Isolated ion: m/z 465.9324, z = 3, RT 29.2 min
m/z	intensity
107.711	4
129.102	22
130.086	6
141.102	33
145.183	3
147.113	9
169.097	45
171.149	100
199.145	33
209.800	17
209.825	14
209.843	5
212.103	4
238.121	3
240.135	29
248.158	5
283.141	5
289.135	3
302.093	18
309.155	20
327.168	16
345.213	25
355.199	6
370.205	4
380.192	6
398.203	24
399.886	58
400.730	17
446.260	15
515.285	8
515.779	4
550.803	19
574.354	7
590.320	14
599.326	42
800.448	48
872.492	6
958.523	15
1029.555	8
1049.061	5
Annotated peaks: y(1) +K = 147.113; y(2) +T = 248.158; y(3) +P = 345.213; y(4) +T = 446.260; y(5) +K = 574.354; y(7) +PE = 800.448; y(7)++ = 400.730; y(9) +SA = 958.523; y(10) +A = 1029.555; y(10)++ = 515.285; y(11)++ +A = 550.803; y(12)++ +P = 599.326; y(12)+++ = 399.886; b(2) +VV = 199.145; y(1)-H2O = 129.102; y(1)-NH3 = 130.086; y(12)-H2O++ = 590.320; a(2) = 171.149; int PA-CO = 141.102; int PA = 169.097; int PAA = 240.135; int PAAS = 327.168; int PEK = 355.199; int PAASA = 398.203
First choice: VVPAASAPEKTPTK
Certainty: 99%
Next best: -
Mods: none
Chemical formula: C62H106N16O20
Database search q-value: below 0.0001
From protein: Preprotein translocase subunit YajC (BSQ49_03580, A0A3Q8C913)
Protein's organism: Liquorilactobacillus hordei
Measured neutral mass: 1394.775 Da

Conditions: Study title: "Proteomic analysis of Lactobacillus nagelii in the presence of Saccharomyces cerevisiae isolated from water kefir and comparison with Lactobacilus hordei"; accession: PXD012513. Sample conditions: organism: Liquorilactobacillus hordei; strain: TMW 1.1822; material: whole culture cells; treatment: none (single culture); time: 10 hour; medium: water kefir medium. Digestion enzyme: trypsin. Data were collected with HCD fragmentation on Q Exactive HF.